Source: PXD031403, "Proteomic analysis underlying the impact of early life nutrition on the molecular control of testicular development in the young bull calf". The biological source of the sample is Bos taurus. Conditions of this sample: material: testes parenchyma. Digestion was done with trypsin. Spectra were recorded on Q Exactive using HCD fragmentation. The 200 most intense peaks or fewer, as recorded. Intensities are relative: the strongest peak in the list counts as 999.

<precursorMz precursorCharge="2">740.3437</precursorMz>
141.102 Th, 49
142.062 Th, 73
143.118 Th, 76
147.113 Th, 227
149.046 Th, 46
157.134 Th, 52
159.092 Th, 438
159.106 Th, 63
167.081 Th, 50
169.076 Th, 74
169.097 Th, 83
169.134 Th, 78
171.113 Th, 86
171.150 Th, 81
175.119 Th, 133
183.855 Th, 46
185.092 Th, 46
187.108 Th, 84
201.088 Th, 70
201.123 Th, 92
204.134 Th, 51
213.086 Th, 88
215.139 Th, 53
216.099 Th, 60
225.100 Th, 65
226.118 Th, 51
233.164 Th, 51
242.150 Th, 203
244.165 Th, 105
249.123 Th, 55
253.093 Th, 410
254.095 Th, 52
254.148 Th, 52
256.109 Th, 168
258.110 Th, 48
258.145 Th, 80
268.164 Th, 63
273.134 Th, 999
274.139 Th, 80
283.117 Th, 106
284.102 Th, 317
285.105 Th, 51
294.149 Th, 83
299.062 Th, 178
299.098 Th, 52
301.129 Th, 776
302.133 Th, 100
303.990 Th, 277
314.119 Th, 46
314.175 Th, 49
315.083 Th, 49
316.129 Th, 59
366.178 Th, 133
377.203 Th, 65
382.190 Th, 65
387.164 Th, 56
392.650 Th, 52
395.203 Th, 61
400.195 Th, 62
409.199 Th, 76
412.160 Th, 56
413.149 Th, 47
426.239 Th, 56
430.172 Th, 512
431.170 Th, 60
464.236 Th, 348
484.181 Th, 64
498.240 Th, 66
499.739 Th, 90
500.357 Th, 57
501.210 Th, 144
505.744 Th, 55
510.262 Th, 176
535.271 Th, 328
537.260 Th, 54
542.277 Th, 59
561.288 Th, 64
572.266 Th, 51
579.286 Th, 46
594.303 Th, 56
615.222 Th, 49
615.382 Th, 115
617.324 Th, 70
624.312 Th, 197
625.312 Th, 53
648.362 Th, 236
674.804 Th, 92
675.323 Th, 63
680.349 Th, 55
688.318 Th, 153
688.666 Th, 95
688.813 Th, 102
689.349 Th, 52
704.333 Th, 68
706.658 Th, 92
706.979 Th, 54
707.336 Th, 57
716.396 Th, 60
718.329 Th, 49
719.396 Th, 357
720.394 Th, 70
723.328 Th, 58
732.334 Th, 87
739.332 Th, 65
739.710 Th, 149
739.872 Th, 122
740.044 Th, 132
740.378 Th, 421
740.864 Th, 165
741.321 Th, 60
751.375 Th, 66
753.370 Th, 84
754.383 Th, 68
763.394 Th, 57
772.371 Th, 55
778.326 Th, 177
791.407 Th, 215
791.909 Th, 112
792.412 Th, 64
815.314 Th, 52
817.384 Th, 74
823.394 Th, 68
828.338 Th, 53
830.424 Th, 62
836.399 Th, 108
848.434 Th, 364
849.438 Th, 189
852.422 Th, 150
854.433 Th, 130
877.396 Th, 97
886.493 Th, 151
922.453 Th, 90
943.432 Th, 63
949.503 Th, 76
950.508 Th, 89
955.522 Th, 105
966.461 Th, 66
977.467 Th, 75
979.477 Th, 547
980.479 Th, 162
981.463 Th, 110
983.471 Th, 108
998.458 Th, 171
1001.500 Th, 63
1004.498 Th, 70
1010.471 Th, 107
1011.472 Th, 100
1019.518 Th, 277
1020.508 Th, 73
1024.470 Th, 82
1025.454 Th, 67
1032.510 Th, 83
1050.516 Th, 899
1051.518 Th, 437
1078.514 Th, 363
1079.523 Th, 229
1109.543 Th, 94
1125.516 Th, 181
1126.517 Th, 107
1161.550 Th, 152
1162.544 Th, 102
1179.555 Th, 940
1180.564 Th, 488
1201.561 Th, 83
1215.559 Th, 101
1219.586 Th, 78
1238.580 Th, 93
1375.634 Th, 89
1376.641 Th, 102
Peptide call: NWEAMEALASTEK - very high
Modifications: none; Elemental formula: C63H98N16O23S; Calculated monoisotopic mass: 1478.6711 Da; Intensity explained: 45%; Bond coverage: 10 of 12; Protein match: Kinectin 1 (KTN1, A0AAA9SFW6); Taxon: Bos taurus; Measured neutral mass: 1478.673 Da; Order not shown by the fragments: N1-W2, T11-E12
Annotation:
273.134 a2+
1179.555 y11+
1050.516 y10+
301.129 b2+
979.477 y9+
430.172 b3+
1180.564 y11+ iso1
159.092 imm. W
1051.518 y10+ iso1
848.434 y8+
719.396 y7+
464.236 y4+
535.271 y5+
284.102 b2-NH3+
648.362 y6+
147.113 y1+
849.438 y8+ iso1
980.479 y9+ iso1
1161.550 y11-H2O+
501.210 b4+
283.117 b2-H2O+
1162.544 y11-H2O+ iso1
302.133 b2+ iso1
674.804 y12-NH3++
1032.510 y10-H2O+
258.145 y2-H2O+
274.139 a2+ iso1
720.394 y7+ iso1
201.088 internal-EA
377.203 y3+
484.181 b4-NH3+
830.424 y8-H2O+
316.129 internal-WE
412.160 b3-H2O+
387.164 internal-WEA
285.105 b2-NH3+ iso1
615.222 b5-NH3+
413.149 b3-NH3+